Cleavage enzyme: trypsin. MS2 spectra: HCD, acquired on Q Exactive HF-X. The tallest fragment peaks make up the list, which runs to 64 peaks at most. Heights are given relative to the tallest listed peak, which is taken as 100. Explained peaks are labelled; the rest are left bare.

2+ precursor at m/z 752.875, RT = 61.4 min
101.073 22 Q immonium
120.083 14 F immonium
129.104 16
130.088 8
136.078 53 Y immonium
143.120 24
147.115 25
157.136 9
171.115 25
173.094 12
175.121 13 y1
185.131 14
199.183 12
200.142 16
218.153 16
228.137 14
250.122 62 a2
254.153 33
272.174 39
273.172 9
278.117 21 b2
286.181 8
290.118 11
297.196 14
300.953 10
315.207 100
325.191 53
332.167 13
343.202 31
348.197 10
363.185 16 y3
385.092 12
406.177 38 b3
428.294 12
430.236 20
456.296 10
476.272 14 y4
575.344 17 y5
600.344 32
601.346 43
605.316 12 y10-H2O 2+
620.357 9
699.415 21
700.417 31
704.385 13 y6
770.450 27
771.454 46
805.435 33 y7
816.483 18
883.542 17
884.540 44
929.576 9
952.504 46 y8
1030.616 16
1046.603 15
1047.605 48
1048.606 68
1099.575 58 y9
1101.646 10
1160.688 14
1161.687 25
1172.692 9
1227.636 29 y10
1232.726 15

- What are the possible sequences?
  {"NYQFFTEVLGMR": "near certain"}
Apparently also in the isolation window: GLTALYLAVGLDPAK, charge 2, m/z 751.45; its peaks: 147.115 [y1], 171.115 [b2], 218.153 [y2], 315.207 [y3], 343.202 [b4], 430.236 [y4], 600.344 [y6], 699.415 [y7], 770.450 [y8], 883.542 [y9], 1046.603 [y10]